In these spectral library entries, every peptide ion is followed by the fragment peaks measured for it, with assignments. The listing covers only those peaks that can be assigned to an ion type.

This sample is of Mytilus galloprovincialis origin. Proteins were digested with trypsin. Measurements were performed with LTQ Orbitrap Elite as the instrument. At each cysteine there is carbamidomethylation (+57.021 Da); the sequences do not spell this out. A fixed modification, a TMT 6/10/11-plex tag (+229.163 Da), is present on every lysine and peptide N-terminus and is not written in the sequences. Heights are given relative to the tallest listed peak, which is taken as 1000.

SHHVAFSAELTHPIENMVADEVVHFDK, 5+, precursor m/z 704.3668
Ion at 102.05, int. 31 (imm. E); Ion at 110.07, int. 1000 (imm. H); Ion at 120.08, int. 44 (imm. F); Ion at 159.08, int. 20 (internal SA); Ion at 183.15, int. 129 (internal PI-CO);
Ion at 209.14, int. 33 (internal HV-CO); Ion at 211.14, int. 46 (internal PI); Ion at 230.17, int. 72 (cleaved tag); Ion at 237.13, int. 43 (internal HV); Ion at 243.13, int. 17 (internal EL);
Ion at 244.09, int. 40 (internal EN); Ion at 245.08, int. 20 (internal DE); Ion at 257.14, int. 31 (internal HF-CO); Ion at 285.14, int. 27 (internal HF); Ion at 289.21, int. 17 (a1);
Ion at 316.11, int. 25 (internal ADE); Ion at 317.20, int. 91 (b1); Ion at 340.19, int. 27 (internal PIE); Ion at 357.18, int. 25 (internal IEN); Ion at 375.13, int. 20 (internal ENM);
Ion at 376.28, int. 137 (y1); Ion at 415.18, int. 19 (internal VADE); Ion at 426.27, int. 105 (a2); Ion at 436.25, int. 29 (b2-H2O); Ion at 454.23, int. 57 (internal PIEN);
Ion at 454.26, int. 594 (b2); Ion at 491.30, int. 185 (y2); Ion at 563.32, int. 27 (a3); Ion at 585.27, int. 32 (internal PIENM); Ion at 591.32, int. 248 (b3);
Ion at 638.37, int. 417 (y3); Ion at 690.39, int. 94 (b4); Ion at 761.43, int. 36 (b5); Ion at 775.43, int. 296 (y4); Ion at 874.50, int. 140 (y5);
Ion at 1195.60, int. 57 (b9); Ion at 1217.64, int. 28 (y8); Ion at 1288.68, int. 76 (y9); Ion at 1290.67, int. 18 (b10-H2O); Ion at 1391.72, int. 42 (b11-H2O)
Match probability: 99%

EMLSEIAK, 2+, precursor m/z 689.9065
Ion at 230.17, int. 1000 (cleaved tag); Ion at 331.22, int. 291 (a1); Ion at 359.21, int. 711 (b1); Ion at 376.28, int. 403 (y1); Ion at 447.31, int. 364 (y2);
Ion at 462.26, int. 256 (a2); Ion at 490.25, int. 486 (b2); Ion at 560.40, int. 218 (y3); Ion at 575.34, int. 173 (a3); Ion at 603.34, int. 388 (b3);
Ion at 776.47, int. 334 (y5); Ion at 791.42, int. 236 (a5); Ion at 801.40, int. 114 (b5-H2O); Ion at 819.42, int. 624 (b5); Ion at 889.56, int. 116 (y6);
Ion at 904.50, int. 79 (a6); Ion at 932.50, int. 254 (b6); Ion at 1003.54, int. 80 (b7); Ion at 1020.59, int. 81 (y7)
Match probability: 95%

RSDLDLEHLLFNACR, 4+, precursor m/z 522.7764
Ion at 102.05, int. 48 (imm. E); Ion at 110.07, int. 1000 (imm. H); Ion at 120.08, int. 100 (imm. F); Ion at 133.04, int. 24 (imm. C(cam)); Ion at 158.09, int. 45 (y1-NH3);
Ion at 175.12, int. 66 (y1); Ion at 262.12, int. 33 (internal FN); Ion at 318.12, int. 69 (y2-NH3); Ion at 333.15, int. 25 (internal FNA); Ion at 389.16, int. 25 (y3-NH3);
Ion at 520.23, int. 103 (y4); Ion at 529.79, int. 24 (b7++); Ion at 571.30, int. 54 (b3-NH3); Ion at 667.30, int. 290 (y5); Ion at 780.38, int. 193 (y6);
Ion at 799.42, int. 98 (b5-NH3); Ion at 816.44, int. 222 (b5); Ion at 893.46, int. 59 (y7); Ion at 1058.56, int. 206 (b7)
Match probability: 99%